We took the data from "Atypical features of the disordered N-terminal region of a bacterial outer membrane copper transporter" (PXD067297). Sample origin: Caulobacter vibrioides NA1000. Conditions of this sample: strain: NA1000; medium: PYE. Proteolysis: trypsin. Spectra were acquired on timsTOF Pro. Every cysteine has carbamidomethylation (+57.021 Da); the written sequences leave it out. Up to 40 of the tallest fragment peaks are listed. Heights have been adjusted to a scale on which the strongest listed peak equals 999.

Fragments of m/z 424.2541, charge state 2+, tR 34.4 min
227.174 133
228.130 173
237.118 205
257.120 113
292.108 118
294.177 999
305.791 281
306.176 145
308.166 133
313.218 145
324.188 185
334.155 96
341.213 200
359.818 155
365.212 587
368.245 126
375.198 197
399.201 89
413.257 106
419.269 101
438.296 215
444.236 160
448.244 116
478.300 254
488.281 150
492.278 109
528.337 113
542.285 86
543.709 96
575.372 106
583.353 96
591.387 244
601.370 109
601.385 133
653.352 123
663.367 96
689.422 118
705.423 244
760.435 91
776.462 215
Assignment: AANLLAFK
ID confidence: near certain, 99%
Lower-ranked matches: -
Molecular formula: C40H66N10O10 | Precursor error: -3.2 ppm | Share of listed intensity explained: 40% | Bond coverage: 6 of 7 | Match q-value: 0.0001 | Protein match: Acyl-CoA dehydrogenase (CCNA_02413, A0A0H3CC12) | Protein positions: 297-304 | Taxon: Caulobacter vibrioides | Termini: one end was not made by the enzyme | Residues the ladder does not order: F7-K8
Fragment ions: 294.177 y2 +FK | 365.212 y3 +A | 478.300 y4 +L | 591.387 y5 +L | 705.423 y6 +N | 776.462 y7 +A | 257.120 b3 +AAN | 341.213 int(NLL)